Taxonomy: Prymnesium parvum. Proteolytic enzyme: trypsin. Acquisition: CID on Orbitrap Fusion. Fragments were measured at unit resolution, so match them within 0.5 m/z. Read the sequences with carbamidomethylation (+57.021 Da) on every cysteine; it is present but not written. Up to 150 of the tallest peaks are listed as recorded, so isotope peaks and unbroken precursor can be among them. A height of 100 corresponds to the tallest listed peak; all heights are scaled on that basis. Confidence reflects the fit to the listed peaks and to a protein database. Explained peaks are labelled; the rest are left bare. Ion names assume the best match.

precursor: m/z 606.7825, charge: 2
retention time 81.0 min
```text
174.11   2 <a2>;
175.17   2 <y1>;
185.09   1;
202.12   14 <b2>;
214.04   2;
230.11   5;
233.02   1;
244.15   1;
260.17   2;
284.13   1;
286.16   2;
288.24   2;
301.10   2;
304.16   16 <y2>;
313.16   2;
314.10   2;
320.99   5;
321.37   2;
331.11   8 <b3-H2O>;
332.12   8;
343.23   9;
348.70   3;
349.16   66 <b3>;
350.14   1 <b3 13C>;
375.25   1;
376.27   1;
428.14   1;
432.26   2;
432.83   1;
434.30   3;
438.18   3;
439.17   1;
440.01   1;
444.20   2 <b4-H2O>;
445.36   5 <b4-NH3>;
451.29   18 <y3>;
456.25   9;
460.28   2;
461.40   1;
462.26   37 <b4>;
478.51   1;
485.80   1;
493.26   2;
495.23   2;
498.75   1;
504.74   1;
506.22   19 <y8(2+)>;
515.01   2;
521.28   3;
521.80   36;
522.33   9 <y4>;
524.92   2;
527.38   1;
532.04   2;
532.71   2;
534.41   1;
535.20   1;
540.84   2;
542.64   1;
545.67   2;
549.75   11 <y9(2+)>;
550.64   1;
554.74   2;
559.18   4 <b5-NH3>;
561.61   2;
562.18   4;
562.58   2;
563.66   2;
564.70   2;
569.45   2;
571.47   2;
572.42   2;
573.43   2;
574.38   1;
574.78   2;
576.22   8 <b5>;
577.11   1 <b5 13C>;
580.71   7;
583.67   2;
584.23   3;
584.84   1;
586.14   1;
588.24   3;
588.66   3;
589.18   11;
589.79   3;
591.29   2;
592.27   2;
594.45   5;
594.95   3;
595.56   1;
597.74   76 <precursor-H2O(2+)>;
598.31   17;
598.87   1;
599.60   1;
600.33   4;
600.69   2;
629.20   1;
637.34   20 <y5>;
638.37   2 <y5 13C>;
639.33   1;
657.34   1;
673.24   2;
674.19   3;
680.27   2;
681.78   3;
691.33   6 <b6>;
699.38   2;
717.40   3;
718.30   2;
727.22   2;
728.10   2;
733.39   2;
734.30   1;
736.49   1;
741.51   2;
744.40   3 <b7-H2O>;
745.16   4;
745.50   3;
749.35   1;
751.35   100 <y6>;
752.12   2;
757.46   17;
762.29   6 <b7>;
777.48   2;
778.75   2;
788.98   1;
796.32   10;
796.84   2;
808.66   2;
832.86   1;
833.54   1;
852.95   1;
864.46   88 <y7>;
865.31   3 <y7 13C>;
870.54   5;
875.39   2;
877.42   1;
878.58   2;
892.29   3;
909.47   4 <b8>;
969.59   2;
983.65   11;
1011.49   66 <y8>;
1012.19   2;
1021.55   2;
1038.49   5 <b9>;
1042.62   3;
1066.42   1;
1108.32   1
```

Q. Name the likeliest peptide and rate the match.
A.
#1 NSFINDAFER | 0.99